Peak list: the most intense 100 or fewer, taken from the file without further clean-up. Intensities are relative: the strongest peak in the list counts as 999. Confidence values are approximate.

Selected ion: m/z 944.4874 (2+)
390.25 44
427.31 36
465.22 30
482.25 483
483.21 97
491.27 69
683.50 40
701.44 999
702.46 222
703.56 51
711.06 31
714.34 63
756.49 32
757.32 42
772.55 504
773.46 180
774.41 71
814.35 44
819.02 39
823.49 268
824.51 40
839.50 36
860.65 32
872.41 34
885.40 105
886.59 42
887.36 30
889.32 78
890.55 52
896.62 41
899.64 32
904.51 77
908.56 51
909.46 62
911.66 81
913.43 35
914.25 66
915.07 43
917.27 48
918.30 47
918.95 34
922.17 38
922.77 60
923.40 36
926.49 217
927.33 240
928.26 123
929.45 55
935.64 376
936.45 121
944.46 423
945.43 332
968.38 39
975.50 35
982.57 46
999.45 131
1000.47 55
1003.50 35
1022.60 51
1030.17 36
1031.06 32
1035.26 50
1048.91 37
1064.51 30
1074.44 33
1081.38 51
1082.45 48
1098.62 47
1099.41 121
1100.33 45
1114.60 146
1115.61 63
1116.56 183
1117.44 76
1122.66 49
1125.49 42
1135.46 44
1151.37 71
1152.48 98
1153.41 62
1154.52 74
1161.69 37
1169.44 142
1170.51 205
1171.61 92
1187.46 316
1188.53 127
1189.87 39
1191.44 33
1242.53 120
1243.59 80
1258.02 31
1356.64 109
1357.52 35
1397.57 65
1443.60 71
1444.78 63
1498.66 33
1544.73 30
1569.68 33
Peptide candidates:
1) LETTSNQDNLAPITATAK: 99%
Modified residues: none
Mass error: +0.9 ppm
Explained intensity: 54%
Neutral mass: 1886.960 Da
Stretches of unproven order: L1-E2, P12-I13, T16-K18
Fragment matches: y4 (390.25); y5 (491.27); y7 (701.44); y8 (772.55); y9 (885.40); y10 (999.45); y11 (1114.60); y12 (1242.53); y13 (1356.64); y14 (1443.60); y15 (1544.73); y16^2 (823.49); b8 (889.32); b9 (1003.50); b10 (1116.56); b11 (1187.46); b13 (1397.57); b14 (1498.66); b15 (1569.68); y10-NH3 (982.57); b7-NH3 (757.32); b8-NH3 (872.41); b10-NH3 (1099.41); b11-H2O (1169.44); b11-NH3 (1170.51); parent-H2O^2 (935.64); y7+i (702.46); y8+i (773.46); y9+i (886.59); y10+i (1000.47); b10-NH3+i (1100.33); y11+i (1115.61); b10+i (1117.44); b11-NH3+i (1171.61); b11+i (1188.53); y12+i (1243.59); y13+i (1357.52); y14+i (1444.78)

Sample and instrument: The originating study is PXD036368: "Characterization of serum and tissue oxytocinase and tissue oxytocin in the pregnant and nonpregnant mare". The sample originates from Equus caballus. Protease for the digest: trypsin. The instrument was Orbitrap Fusion. Fragments were measured at unit resolution, so match them within 0.5 m/z.